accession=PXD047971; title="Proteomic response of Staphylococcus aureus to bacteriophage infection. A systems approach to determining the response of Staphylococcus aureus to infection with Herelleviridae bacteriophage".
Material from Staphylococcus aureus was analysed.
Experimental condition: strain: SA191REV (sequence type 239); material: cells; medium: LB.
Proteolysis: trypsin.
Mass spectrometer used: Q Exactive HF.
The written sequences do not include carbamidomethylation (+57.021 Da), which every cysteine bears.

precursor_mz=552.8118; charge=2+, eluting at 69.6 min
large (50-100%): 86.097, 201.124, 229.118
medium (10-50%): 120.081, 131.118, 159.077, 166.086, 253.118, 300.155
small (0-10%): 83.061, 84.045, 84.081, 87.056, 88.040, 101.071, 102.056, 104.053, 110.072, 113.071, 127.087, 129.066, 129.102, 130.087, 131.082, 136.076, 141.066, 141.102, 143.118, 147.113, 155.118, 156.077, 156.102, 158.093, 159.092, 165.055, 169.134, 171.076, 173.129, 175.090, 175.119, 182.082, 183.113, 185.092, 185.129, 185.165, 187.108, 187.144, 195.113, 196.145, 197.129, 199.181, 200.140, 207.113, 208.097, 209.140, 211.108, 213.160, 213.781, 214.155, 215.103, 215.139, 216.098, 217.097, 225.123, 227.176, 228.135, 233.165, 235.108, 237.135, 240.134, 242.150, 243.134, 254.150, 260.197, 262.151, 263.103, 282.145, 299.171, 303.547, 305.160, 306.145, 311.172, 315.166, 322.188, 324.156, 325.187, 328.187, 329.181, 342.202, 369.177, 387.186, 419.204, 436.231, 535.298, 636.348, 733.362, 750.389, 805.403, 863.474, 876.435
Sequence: LQINTVNFR (prob. 0.99)
Calculated mass: 1103.6087 Da
Mass error: +0.3 ppm
Share of listed intensity explained: 23%
Bonds covered: 7 of 8
Interpreted peaks:
y1	175.12
y2	322.19
y3	436.23
y4	535.30
y5	636.35
y6	750.39
y7	863.47
b2	242.15
y1-NH3	158.09
y2-NH3	305.16
y3-NH3	419.20
y6-NH3	733.36
b2-NH3	225.12
a2	214.16
internal-INT-H2O	311.17
internal-NTV	315.17
internal-INT	329.18
imm Q-NH3	84.05
imm L/I	86.10
imm N	87.06
imm Q	101.07
imm F	120.08